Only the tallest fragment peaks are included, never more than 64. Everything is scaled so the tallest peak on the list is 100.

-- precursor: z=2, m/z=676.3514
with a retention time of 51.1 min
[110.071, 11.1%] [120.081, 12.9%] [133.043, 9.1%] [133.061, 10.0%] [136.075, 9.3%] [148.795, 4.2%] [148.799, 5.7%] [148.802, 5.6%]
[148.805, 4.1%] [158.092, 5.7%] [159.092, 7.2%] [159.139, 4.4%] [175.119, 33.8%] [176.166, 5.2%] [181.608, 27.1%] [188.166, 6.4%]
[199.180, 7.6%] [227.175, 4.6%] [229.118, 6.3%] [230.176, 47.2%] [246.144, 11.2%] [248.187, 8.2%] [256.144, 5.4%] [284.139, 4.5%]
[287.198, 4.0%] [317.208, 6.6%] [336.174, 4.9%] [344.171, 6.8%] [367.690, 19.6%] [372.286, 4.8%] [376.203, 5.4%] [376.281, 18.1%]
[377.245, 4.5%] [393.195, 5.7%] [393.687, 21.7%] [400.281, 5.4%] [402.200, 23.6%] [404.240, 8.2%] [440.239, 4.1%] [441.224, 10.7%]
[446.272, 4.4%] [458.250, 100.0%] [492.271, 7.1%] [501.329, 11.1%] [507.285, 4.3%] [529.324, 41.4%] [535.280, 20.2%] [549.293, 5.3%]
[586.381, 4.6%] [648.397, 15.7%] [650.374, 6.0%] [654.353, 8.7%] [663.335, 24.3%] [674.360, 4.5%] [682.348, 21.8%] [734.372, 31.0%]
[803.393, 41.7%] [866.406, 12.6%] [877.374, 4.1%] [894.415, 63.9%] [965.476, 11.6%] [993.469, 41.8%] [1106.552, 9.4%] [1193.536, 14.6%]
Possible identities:
* [TMT6plex]-SSMFPDPWR | good
Modifications: a TMT 6/10/11-plex tag on the N-terminus
Error: +21.4 ppm
Intensity explained: 34%
Bond coverage: 6 of 8
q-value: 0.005
Species: Escherichia coli
Fragment annotation:
120.081: Imm-F
158.092: y_1-NH3
159.092: Imm-W
175.119: y_1
317.208: b_1
344.171: y_2-NH3
404.240: b_2
441.224: y_3-NH3
458.250: y_3
507.285: a_3
535.280: b_3
654.353: a_4
682.348: b_4
894.415: b_6

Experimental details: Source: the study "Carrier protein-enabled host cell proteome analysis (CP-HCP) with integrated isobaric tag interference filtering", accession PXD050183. Organism: Escherichia coli. The study tests how a high-abundance recombinant protein (BSA) interferes with quantification of E. coli host cell proteins in TMT-multiplexed carrier-proteome experiments. It compares MS2 and MS3 (SPS with real-time search) acquisition methods and introduces an interference detection channel to flag co-isolation and co-fragmentation. Enzyme used for proteolysis: trypsin. Instrument: Orbitrap Fusion; fragmentation: HCD.